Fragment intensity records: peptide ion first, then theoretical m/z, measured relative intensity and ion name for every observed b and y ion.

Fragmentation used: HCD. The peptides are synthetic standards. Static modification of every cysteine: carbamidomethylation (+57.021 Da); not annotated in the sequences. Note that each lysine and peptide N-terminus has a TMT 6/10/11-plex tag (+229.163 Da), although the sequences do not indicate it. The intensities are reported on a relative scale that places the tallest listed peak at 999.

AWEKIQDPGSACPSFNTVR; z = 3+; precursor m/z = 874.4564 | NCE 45
175.119 | 639 y1
274.187 | 120 y2
301.207 | 819 b1
375.235 | 90 y3
487.287 | 619 b2
489.278 | 80 y4
543.839 | 130 b5++
607.869 | 130 b6++
616.329 | 539 b3
636.346 | 100 y5
665.382 | 709 b7++
723.378 | 70 y6
742.419 | 50 b9++
785.935 | 50 b10++
820.431 | 370 y7
821.454 | 160 b11++
973.587 | 90 b4
980.462 | 110 y8
1051.499 | 80 y9
1086.671 | 30 b5
1138.531 | 60 y10
1195.552 | 110 y11
1292.605 | 999 y12
1329.757 | 60 b7

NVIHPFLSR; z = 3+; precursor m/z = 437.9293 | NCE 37
175.119 | 140 y1
262.151 | 60 y2
310.182 | 60 y5++
344.213 | 400 b1
347.216 | 30 b4++
375.235 | 190 y3
443.282 | 999 b2
522.303 | 470 y4
556.366 | 569 b3
619.356 | 609 y5
693.424 | 60 b4
756.415 | 50 y6

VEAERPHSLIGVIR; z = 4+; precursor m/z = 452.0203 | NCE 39
175.119 | 290 y1
288.203 | 130 y2
329.239 | 110 b1
350.196 | 120 b7+++
379.207 | 120 b8+++
387.271 | 80 y3
407.735 | 180 b5++
444.293 | 999 y4
456.261 | 230 b6++
458.281 | 130 b2
524.790 | 490 b7++
529.318 | 60 b3
557.377 | 440 y5
568.307 | 380 b8++
624.849 | 90 b9++
658.361 | 50 b4
670.461 | 50 y6
709.901 | 20 b11++
757.493 | 20 y7
814.462 | 20 b5

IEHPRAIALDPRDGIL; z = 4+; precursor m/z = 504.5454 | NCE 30
132.102 | 170 y1
305.182 | 10 b3++
335.698 | 20 y6++
349.548 | 10 b7+++
373.228 | 20 b8+++
449.264 | 70 b10+++
467.277 | 10 b6++
472.297 | 40 b2
523.819 | 30 b7++
559.338 | 170 b8++
571.991 | 10 b13+++
590.999 | 120 b14+++
609.356 | 20 b3
615.880 | 50 b9++
628.693 | 150 b15+++
670.388 | 140 y6
673.393 | 999 b10++